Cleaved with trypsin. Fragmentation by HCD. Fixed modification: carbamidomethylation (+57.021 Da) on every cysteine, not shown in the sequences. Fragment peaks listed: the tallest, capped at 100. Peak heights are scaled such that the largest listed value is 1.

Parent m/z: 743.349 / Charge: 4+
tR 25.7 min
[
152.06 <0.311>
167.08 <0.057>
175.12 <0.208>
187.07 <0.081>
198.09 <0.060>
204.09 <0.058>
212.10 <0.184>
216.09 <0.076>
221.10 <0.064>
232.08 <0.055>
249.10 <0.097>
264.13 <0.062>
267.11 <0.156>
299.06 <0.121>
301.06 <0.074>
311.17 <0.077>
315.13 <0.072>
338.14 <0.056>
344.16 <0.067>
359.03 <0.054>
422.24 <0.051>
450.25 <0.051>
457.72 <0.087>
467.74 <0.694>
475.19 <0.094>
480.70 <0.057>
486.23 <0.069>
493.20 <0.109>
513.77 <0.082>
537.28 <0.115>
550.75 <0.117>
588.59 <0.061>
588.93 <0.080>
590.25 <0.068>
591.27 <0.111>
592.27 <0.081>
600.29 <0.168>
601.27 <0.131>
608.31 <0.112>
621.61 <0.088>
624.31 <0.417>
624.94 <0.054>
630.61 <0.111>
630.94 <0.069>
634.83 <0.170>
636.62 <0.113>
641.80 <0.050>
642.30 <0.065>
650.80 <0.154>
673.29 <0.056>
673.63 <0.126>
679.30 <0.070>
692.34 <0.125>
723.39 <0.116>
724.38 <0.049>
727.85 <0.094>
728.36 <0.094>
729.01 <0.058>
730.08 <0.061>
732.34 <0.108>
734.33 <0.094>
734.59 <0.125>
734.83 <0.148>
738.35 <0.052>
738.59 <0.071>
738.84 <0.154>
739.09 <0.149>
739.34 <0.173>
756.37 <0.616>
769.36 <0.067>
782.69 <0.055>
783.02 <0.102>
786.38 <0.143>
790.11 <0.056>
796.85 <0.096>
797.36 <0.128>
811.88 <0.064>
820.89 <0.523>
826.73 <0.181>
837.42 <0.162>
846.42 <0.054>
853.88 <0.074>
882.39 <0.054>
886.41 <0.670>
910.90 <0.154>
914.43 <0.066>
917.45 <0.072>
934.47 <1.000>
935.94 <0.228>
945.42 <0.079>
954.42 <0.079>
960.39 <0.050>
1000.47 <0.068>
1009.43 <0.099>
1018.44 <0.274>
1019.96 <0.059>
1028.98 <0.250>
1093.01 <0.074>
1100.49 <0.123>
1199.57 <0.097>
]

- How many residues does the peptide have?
  Number of residues: 28.

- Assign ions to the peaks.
  - 175.12: y1 +R
- 513.77: y10++
- 634.83: y12++ +NQ
- 692.34: y13++ +D
- 727.85: y14++ +A
- 756.37: y15++ +G
- 820.89: y16++ +E
- 886.41: y17++ +M
- 591.27: y17+++
- 935.94: y18++ +V
- 1000.47: y19++ +E
- 1028.98: y20++ +G
- 1093.01: y21++ +Q
- 729.01: y21+++
- 826.73: y24+++ +PPV
- 493.20: b4
- 590.25: b5 +P
- 786.38: b7 +PV
- 914.43: b8 +Q
- 1100.49: b10 +GE
- 1199.57: b11 +V
- 811.88: y16-H2O++
- 1019.96: y20-H2O++
- 475.19: b4-H2O
- 769.36: b7-NH3
- 264.13: a2
- 738.84: precursor-H2O++++
- 739.09: precursor-NH3++++
- 315.13: int. QGE
- 422.24: int. PPVQ
- 728.36: y14++ iso1
- 739.34: precursor-NH3++++ iso1

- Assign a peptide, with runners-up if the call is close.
  QYSNPPVQGEVMEGADNQGAGEQGRPVR, probability 0.99